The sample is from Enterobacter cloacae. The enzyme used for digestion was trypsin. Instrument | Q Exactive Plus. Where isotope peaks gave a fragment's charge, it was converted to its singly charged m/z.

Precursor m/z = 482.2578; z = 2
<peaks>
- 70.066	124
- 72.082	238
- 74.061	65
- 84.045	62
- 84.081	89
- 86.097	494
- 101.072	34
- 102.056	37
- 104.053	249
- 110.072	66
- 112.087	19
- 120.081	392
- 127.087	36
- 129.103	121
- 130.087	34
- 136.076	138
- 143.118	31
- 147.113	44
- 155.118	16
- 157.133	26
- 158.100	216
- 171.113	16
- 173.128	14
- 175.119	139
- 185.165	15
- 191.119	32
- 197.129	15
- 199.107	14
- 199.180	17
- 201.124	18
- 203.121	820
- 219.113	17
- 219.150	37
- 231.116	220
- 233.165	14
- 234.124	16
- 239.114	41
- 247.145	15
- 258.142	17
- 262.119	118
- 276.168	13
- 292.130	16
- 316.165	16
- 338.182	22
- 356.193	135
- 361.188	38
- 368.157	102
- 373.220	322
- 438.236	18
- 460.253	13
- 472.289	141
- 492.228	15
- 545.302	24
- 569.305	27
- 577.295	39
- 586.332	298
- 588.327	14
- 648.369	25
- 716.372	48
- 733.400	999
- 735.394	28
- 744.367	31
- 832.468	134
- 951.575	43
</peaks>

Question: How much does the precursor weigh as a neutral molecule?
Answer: 962.501 Da, obtained as 2 × (m/z − 1.00728).

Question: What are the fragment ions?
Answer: 175.119 = y1 +R; 276.168 = y2 +T; 373.220 = y3 +P; 472.289 = y4 +V; 586.332 = y5 +N; 733.400 = y6 +F; 832.468 = y7 +V; 231.116 = b2 +MV; 492.228 = b4 +FN; 356.193 = y3-NH3; 569.305 = y5-NH3; 716.372 = y6-NH3; 203.121 = a2; 171.113 = internal PT-CO; 197.129 = internal VP; 199.107 = internal PT; 219.150 = internal VF-CO; 234.124 = internal FN-CO; 247.145 = internal VF; 262.119 = internal FN; 361.188 = internal VFN; 460.253 = internal VFNV; 70.066 = immonium P; 72.082 = immonium V; 74.061 = immonium T; 104.053 = immonium M; 112.087 = immonium R-NH3; 120.081 = immonium F

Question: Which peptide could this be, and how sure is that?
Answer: MVFNVPTR
Probability: 99%